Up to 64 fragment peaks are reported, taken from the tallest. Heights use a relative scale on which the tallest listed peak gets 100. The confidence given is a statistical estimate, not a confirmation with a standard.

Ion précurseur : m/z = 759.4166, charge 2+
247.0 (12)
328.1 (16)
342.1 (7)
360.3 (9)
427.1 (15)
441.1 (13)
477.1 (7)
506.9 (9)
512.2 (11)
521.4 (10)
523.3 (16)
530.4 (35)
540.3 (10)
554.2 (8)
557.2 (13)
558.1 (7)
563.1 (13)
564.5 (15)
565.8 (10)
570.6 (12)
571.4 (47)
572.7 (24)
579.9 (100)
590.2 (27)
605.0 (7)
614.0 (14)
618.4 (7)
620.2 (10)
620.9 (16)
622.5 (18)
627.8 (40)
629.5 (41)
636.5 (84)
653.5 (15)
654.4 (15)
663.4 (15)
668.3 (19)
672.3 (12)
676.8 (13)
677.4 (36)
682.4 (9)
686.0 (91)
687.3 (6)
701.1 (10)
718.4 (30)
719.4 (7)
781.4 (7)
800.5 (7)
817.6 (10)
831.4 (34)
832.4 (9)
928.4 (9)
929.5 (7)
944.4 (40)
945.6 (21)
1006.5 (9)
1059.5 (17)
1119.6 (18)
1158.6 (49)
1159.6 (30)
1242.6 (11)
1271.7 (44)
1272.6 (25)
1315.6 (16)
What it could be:
  KM[Oxidation]NSLQLLDVLVE [confident]
Mods: oxidation on M2; Mass error: +1.0 ppm; Intensity explained: 55%; Source protein: Elongation factor 3 (tef3, O94489); Organism: Schizosaccharomyces pombe; Residues whose order the peaks leave open: K1-M2, N3-S4
Labelled peaks: {"b10++": 579.9, "b12++": 686.0, "b11++": 636.5, "b10": 1158.6, "b11": 1271.7, "b8": 944.4, "b9++": 530.4, "b7": 831.4, "b6": 718.4, "b10 isotope": 1159.6, "b5": 590.2, "b11 isotope": 1272.6, "b8 isotope": 945.6, "b9": 1059.5, "y4-H2O": 441.1, "y2": 247.0, "y11": 1242.6, "b7 isotope": 832.4, "y8": 928.4, "y3": 360.3, "y3-H2O": 342.1, "b6 isotope": 719.4, "b4": 477.1, "y7": 800.5, "y6": 687.3}

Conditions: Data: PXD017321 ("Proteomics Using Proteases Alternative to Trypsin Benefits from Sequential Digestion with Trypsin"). The sample was prepared from Schizosaccharomyces pombe OY26. The study compares proteases alternative to trypsin (elastase, AspN, GluC, chymotrypsin, proteinase K), alone or in sequential digestion with trypsin, for protein identification and sequence coverage in fission yeast whole cell lysates. The runs deposited here are replicate digests of one lysate with AspN or GluC. Experimental condition: strain: oy26; material: whole cell lysate; extract: in-gel digest with GluC. Proteolysis was carried out with Glu-C. Data were collected with CID fragmentation on LTQ Orbitrap Elite. Fragment masses are of low resolution, good to about 0.5 m/z.